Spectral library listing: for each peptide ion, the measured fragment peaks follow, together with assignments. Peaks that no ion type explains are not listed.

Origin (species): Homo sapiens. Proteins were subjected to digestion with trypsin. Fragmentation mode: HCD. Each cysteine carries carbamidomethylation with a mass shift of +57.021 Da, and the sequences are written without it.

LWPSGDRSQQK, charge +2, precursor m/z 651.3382
[129.103, 10] y1-H2O
[130.087, 5] y1-NH3
[147.114, 10] y1
[157.098, 3] int(PS-CO)
[159.093, 7] imm. W
[185.093, 4] int(PS)
[258.146, 3] y2-NH3
[272.177, 30] a2
[300.172, 20] b2
[357.142, 3] int(PSGD)
[453.228, 3] y8²⁺
[492.750, 5] y9-H2O²⁺
[493.245, 10] y9-NH3²⁺
[501.755, 100] y9²⁺
[586.282, 3] y10-NH3²⁺
[594.793, 6] y10²⁺
[646.367, 5] y5
[818.417, 5] y7
[888.428, 2] y8-NH3
[905.447, 8] y8
[984.490, 3] y9-H2O
[985.481, 5] y9-NH3
[1002.501, 55] y9
Confidence: very strong

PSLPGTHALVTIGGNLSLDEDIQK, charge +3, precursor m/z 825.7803
[129.104, 5] y1-H2O
[167.083, 18] b2-H2O
[185.094, 18] b2
[201.126, 5] int(SL)
[229.097, 4] int(GGN)
[256.132, 4] int(PGT)
[257.163, 6] y2-H2O
[258.148, 7] y2-NH3
[275.175, 8] y2
[280.168, 31] b3-H2O
[298.180, 17] b3
[342.182, 6] int(IGGN)
[345.686, 16] b7²⁺
[372.196, 6] b8-H2O²⁺
[381.204, 19] b8²⁺
[388.259, 5] y3
[437.747, 26] b9²⁺
[464.231, 5] int(PGTHA)
[487.284, 32] b10²⁺
[503.286, 8] y4
[528.801, 35] b11-H2O²⁺
[537.805, 19] b11²⁺
[632.333, 16] y5
[690.367, 6] b7
[708.400, 9] b15²⁺
[747.352, 35] y6
[761.396, 8] b8
[764.932, 7] b16²⁺
[820.101, 9] precursor-NH3³⁺
[860.450, 34] y7
[874.489, 19] b9
[947.475, 100] y8
[973.556, 28] b10
[1056.596, 19] b11-H2O
[1060.562, 17] y9
[1074.607, 22] b11
[1080.572, 5] y21-H2O²⁺
[1174.590, 7] y10
[1187.691, 7] b12
[1231.638, 24] y11
[1288.656, 43] y12
[1301.740, 7] b14
[1401.718, 7] y13
[1502.777, 7] y14
Confidence: very strong